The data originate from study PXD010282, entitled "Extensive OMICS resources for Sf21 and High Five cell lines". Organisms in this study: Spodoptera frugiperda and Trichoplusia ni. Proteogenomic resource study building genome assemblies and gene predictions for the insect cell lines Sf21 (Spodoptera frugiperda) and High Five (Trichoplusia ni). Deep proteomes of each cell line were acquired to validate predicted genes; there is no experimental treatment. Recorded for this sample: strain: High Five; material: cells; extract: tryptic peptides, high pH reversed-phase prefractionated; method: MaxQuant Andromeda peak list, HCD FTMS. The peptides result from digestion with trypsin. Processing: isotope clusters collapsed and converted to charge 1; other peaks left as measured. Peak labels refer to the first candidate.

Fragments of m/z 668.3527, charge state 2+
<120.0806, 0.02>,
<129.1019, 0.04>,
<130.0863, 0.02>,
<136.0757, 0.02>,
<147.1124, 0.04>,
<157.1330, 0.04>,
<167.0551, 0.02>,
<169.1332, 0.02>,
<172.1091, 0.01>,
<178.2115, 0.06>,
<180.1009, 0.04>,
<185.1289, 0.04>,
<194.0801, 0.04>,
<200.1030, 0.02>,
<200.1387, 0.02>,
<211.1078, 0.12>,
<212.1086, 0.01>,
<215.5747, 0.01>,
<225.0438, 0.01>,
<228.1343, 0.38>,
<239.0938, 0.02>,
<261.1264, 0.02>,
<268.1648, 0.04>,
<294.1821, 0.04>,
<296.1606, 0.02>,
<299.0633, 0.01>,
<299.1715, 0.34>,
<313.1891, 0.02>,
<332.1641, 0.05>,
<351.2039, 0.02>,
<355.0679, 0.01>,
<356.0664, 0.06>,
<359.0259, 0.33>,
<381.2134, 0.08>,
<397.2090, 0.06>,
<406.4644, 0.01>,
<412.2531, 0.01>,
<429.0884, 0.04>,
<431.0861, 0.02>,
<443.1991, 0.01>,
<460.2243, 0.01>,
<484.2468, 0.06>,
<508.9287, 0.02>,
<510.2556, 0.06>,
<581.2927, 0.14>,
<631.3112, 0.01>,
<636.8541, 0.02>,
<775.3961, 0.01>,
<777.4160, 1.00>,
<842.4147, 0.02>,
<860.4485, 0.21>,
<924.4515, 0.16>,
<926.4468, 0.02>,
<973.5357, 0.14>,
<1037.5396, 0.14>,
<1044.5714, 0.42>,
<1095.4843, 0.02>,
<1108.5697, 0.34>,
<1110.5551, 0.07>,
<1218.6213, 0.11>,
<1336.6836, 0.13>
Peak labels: 147.11 (y1); 294.18 (y2); 381.21 (y3); 510.26 (y4); 581.29 (y5); 777.42 (y7); 924.45 (y8); 1037.54 (y9); 1108.57 (y10); 228.13 (b2); 299.17 (b3); 412.25 (b4); 129.10 (y1-H2O); 130.09 (y1-NH3); 860.45 (y8-CH4SO); 973.54 (y9-CH4SO); 1044.57 (y10-CH4SO); 1218.62 (y11-H2O); 211.11 (b2-NH3); 200.14 (a2); 157.13 (internal AL-CO); 172.11 (internal QA-CO); 185.13 (internal AL); 200.10 (internal QA); 261.13 (internal LM(+15.99)); 268.16 (internal PVA); 313.19 (internal QAL); 332.16 (internal ALM(+15.99)); 397.21 (internal PVAE); 460.22 (internal QALM(+15.99)); 631.31 (internal PVAESF); 120.08 (immonium F); 212.11 (b2-NH3 isotope)
Putative peptide: VQALM(+15.99)PVAESFK (confidence 99%)
Calculated mass: 1334.6904 Da; Share of listed intensity explained: 78%; Cleavages seen: 9 of 11; Species: Trichoplusia ni; Precursor neutral mass: 1334.691 Da; Stretches of unproven order: V1-Q2, P6-V7